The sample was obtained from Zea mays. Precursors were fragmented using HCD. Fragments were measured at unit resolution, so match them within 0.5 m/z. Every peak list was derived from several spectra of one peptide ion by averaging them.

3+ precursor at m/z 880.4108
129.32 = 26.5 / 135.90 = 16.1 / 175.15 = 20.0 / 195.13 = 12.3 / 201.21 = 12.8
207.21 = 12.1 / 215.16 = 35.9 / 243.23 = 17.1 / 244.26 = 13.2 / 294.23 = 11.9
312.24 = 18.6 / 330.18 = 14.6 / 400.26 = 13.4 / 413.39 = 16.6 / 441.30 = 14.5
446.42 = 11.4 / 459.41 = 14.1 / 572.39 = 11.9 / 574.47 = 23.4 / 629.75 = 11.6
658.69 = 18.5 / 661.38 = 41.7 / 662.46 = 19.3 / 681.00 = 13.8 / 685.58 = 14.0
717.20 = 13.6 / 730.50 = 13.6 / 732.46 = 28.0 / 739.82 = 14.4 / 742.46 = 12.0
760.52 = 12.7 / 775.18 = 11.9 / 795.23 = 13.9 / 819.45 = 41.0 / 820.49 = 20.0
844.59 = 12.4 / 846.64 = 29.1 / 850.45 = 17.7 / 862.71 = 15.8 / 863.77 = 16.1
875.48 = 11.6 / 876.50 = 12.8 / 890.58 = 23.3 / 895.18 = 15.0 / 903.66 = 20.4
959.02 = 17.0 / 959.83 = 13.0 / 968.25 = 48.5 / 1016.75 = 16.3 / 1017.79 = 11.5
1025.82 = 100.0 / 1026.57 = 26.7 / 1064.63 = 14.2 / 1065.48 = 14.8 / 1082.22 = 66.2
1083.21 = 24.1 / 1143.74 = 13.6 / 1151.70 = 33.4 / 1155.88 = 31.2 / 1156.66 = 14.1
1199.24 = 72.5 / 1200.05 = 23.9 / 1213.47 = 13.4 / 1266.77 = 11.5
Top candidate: ELSFLDENGRPDDSSSASASGATAVR [0.99]
Chemical formula: C107H171N33O45 | Order not fixed by the main ion series: E1-L2, G9-R10, P11-D12, G21-A22, T23-V25
Annotation:
y21^2	1025.82
y24^2	1199.24
y22^2	1082.22
y20^2	968.25
y7	661.38
y9	819.45
a2	215.16
y13	1151.70
y23^2	1155.88
y18^2	846.64
y8	732.46
y6	574.47
y10	890.58
y19^2	903.66
y9 M+1	820.49
y1	175.15
y7 M+1	662.46
b3-H2O	312.24
b2	243.23
y20-H2O^2	959.02
b3	330.18
y16^2	739.82
y12	1064.63
b5-H2O	572.39
b16^2	875.48
y14	1266.77
y4	446.42